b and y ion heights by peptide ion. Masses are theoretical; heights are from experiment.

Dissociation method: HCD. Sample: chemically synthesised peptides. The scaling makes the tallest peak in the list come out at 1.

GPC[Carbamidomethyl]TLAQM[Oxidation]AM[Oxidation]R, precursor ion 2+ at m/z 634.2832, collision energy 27
739.323; 1.00 (y6)
953.454; 0.48 (y8)
852.407; 0.47 (y7)
315.112; 0.43 (b3)
668.285; 0.39 (y5)
1113.485; 0.25 (y9)
155.081; 0.21 (b2)
605.773; 0.19 (y10(2+))
540.227; 0.18 (y4)
416.160; 0.17 (b4)
529.244; 0.14 (b5)
175.119; 0.13 (y1)
393.191; 0.12 (y3)
557.246; 0.08 (y9(2+))
600.281; 0.08 (b6)
322.154; 0.07 (y2)
728.340; 0.03 (b7)
875.375; 0.03 (b8)
1093.448; 0.03 (b10)
946.412; 0.01 (b9)

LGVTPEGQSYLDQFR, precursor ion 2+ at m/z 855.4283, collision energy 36
1339.628; 1.00 (y11)
1113.532; 0.73 (y9)
450.246; 0.66 (y3)
928.452; 0.51 (y7)
1242.575; 0.29 (y10)
678.357; 0.24 (y5)
171.113; 0.22 (b2)
670.318; 0.22 (y11(2+))
841.420; 0.21 (y6)
270.181; 0.20 (b3)
565.273; 0.19 (y4)
371.229; 0.15 (b4)
175.119; 0.14 (y1)
1056.511; 0.11 (y8)
322.187; 0.07 (y2)
1440.675; 0.06 (y12)
720.841; 0.05 (y12(2+))

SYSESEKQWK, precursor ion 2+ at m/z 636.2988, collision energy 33
1021.495; 1.00 (y8)
805.420; 0.65 (y6)
251.103; 0.64 (b2)
511.251; 0.52 (y8(2+))
333.192; 0.32 (y2)
589.346; 0.29 (y4)
147.113; 0.28 (y1)
461.251; 0.27 (y3)
934.463; 0.25 (y7)
338.135; 0.17 (b3)
592.783; 0.17 (y9(2+))
718.388; 0.15 (y5)
939.405; 0.12 (b8)
403.214; 0.11 (y6(2+))
467.735; 0.07 (y7(2+))
467.177; 0.03 (b4)
554.209; 0.02 (b5)
683.252; 0.02 (b6)
811.347; 0.02 (b7)
1125.485; 0.02 (b9)
1184.558; 0.01 (y9)

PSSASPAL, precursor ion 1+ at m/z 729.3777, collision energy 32
387.224; 1.00 (y4)
343.161; 0.40 (b4)
272.124; 0.22 (b3)
185.092; 0.14 (b2)
458.261; 0.06 (y5)

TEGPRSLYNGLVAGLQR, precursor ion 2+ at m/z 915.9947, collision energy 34
800.950; 1.00 (y15(2+))
175.119; 0.29 (y1)
1090.600; 0.18 (y10)
1290.716; 0.15 (y12)
1203.684; 0.12 (y11)
813.494; 0.11 (y8)
927.537; 0.10 (y9)
1075.517; 0.08 (b10)
1415.728; 0.08 (b14)
544.320; 0.07 (y5)
1188.601; 0.07 (b11)
1287.669; 0.07 (b12)
541.273; 0.06 (b5)
643.389; 0.06 (y6)
1656.870; 0.06 (b16)
1358.706; 0.05 (b13)
473.283; 0.04 (y4)
538.262; 0.04 (b10(2+))
772.439; 0.04 (y14(2+))
1528.812; 0.04 (b15)
231.098; 0.03 (b2)
303.178; 0.03 (y2)
644.338; 0.03 (b12(2+))

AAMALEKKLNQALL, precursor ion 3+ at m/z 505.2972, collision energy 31
132.102; 1.00 (y1)
274.122; 0.44 (b3)
143.081; 0.34 (b2)
345.159; 0.31 (b4)
686.405; 0.25 (y12(2+))
245.186; 0.20 (y2)
620.885; 0.18 (y11(2+))
635.353; 0.16 (b12(2+))
599.834; 0.13 (b11(2+))
721.924; 0.13 (y13(2+))
458.243; 0.11 (b5)
691.895; 0.09 (b13(2+))
585.366; 0.08 (y10(2+))

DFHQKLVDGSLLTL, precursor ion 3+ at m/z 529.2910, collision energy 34
132.102; 1.00 (y1)
233.150; 0.81 (y2)
529.826; 0.28 (y10(2+))
400.162; 0.19 (b3)
564.278; 0.19 (b10(2+))
528.220; 0.16 (b4)
620.820; 0.15 (b11(2+))
769.399; 0.13 (b6)
868.468; 0.10 (b7)
656.315; 0.07 (b5)
1127.548; 0.07 (b10)
385.203; 0.06 (b6(2+))
492.251; 0.06 (b8(2+))
983.495; 0.06 (b8)
1240.632; 0.04 (b11)
263.103; 0.03 (b2)
434.737; 0.03 (b7(2+))

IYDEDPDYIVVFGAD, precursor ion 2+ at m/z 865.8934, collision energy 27
409.172; 1.00 (y4)
1124.478; 0.72 (b9)
1223.547; 0.72 (b10)
1011.394; 0.67 (b8)
262.103; 0.44 (y3)
205.082; 0.41 (y2)
508.240; 0.36 (y5)
1322.615; 0.33 (b11)
134.045; 0.28 (y1)
848.331; 0.26 (b7)
607.309; 0.21 (y6)

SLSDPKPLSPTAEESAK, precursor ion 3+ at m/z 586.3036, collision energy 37
1129.573; 1.00 (y11)
832.405; 0.88 (y8)
201.123; 0.78 (b2)
735.352; 0.71 (y7)
634.304; 0.63 (y6)
919.437; 0.45 (y9)
416.706; 0.39 (y8(2+))
305.182; 0.33 (y3)
434.225; 0.32 (y4)
563.267; 0.31 (y5)
147.113; 0.25 (y1)
218.150; 0.18 (y2)
565.290; 0.18 (y11(2+))
725.383; 0.14 (b7)
1032.521; 0.11 (y10)
288.155; 0.10 (b3)
677.864; 0.10 (y13(2+))
925.499; 0.10 (b9)
629.338; 0.09 (y12(2+))
403.182; 0.07 (b4)
838.467; 0.07 (b8)
500.235; 0.05 (b5)
628.330; 0.04 (b6)
770.380; 0.03 (b15(2+))
1257.668; 0.02 (y12)

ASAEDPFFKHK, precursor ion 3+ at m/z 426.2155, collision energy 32
402.232; 1.00 (y6(2+))
803.456; 0.89 (y6)
159.076; 0.81 (b2)
284.172; 0.50 (y2)
559.335; 0.33 (y4)
706.404; 0.31 (y5)
918.483; 0.21 (y7)
147.113; 0.20 (y1)
559.785; 0.18 (y9(2+))
412.267; 0.17 (y3)
459.745; 0.16 (y7(2+))
603.301; 0.12 (y10(2+))
524.267; 0.09 (y8(2+))
1047.526; 0.06 (y8)
353.705; 0.02 (y5(2+))
474.183; 0.01 (b5)

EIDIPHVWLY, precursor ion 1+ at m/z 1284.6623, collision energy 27
804.425; 1.00 (b7)
814.425; 0.96 (y6)
1103.588; 0.61 (b9)
990.504; 0.51 (b8)
705.357; 0.48 (b6)
927.509; 0.16 (y7)
358.161; 0.07 (b3)
471.245; 0.06 (b4)
717.372; 0.06 (y5)
1042.536; 0.06 (y8)
568.298; 0.05 (b5)

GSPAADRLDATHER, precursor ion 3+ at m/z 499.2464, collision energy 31
627.813; 1.00 (y11(2+))
592.294; 0.81 (y10(2+))
676.339; 0.64 (y12(2+))
499.262; 0.31 (y8(2+))
556.776; 0.18 (y9(2+))
175.119; 0.08 (y1)
145.061; 0.07 (b2)